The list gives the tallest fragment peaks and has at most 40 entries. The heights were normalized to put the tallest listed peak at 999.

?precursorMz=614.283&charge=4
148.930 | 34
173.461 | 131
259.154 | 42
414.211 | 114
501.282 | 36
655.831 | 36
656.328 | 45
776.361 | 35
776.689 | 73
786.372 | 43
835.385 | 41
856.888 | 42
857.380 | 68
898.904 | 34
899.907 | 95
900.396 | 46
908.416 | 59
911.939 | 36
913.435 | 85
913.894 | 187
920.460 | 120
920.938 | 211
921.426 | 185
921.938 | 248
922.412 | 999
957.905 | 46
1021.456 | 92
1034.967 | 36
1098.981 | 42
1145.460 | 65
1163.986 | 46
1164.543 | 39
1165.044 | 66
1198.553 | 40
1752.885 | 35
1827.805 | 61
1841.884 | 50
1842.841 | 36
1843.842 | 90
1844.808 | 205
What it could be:
1. [Gln->pyro-Glu]-QERKDEDDENGPKPNSDLEAGK (fairly confident, 90%)
Formula: C99H156N30O43
Calculated mass: 2453.0943 Da
Backbone bonds with an ion: 7 of 21
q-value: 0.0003
From protein: Sodium channel protein type 2 subunit alpha (Scn2a, B1AWN6)
Location: 39-60
Neutral mass: 2453.103 Da
Matched peaks: z(3) at 259.154, c(3) at 414.211, z(5) at 501.282, z(13)^2+ at 655.831, c(5)-H at 656.328, z(21)^3+ at 776.361, z(21)^3+ isotope at 776.689, c(6) at 786.372, z(16)^2+ at 835.385, z(17)^2+ at 899.907, c(7)-H at 900.396, z(19)^2+ at 1021.456, c(19)^2+ at 1098.981, c(9) at 1145.460

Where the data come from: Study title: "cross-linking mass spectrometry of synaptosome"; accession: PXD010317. The sample derives from Mus musculus. Sample details: run type: fraction series; strain: C57BL/6; material: cerebellum; extract: synaptosome fraction; treatment: DSSO cross-linking; fraction: SCX fraction 19. For digestion, trypsin was used. Instrument used: LTQ Orbitrap Elite. Fragmentation used: ETD.